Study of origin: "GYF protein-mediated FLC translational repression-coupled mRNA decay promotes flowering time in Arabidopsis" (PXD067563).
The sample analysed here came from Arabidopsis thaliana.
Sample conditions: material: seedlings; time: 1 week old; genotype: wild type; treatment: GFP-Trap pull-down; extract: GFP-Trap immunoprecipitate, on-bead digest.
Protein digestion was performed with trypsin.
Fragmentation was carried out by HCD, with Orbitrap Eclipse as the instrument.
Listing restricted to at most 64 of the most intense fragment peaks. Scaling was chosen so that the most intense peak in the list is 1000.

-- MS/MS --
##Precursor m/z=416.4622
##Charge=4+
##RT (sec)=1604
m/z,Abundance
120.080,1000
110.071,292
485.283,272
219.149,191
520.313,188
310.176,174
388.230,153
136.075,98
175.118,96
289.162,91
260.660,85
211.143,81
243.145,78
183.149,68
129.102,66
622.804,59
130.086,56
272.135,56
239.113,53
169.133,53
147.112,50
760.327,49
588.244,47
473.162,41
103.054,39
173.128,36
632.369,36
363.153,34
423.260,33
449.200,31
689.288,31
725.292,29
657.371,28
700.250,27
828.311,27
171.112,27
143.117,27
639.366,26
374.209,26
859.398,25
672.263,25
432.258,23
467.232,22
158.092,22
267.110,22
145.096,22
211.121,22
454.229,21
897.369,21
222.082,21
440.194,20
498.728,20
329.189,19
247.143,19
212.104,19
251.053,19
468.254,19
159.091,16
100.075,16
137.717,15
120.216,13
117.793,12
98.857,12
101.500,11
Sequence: FVATHESYAHPIYK
Confidence in the match: confident, 99%
Lower-ranked matches: none
PTMs: none | Calculated mass: 1661.8202 Da | Intensity explained: 62% | Backbone bonds with an ion: 7 of 13 | Stretches of unproven order: F1-V2, A3-T4, H5-A9
Ion assignments:
120.080 → imm. F
110.071 → imm. H
219.149 → a2+
520.313 → y4+
310.176 → y2+
136.075 → imm. Y
260.660 → y4++
211.143 → PI internal
183.149 → PI-CO internal
129.102 → y1-H2O+
622.804 → y10++
130.086 → y1-NH3+
239.113 → TH internal
147.112 → y1+
423.260 → y3+
657.371 → y5+
171.112 → VA internal
143.117 → VA-CO internal
374.209 → PIY internal
267.110 → HE internal
211.121 → TH-CO internal
329.189 → y5++
247.143 → b2+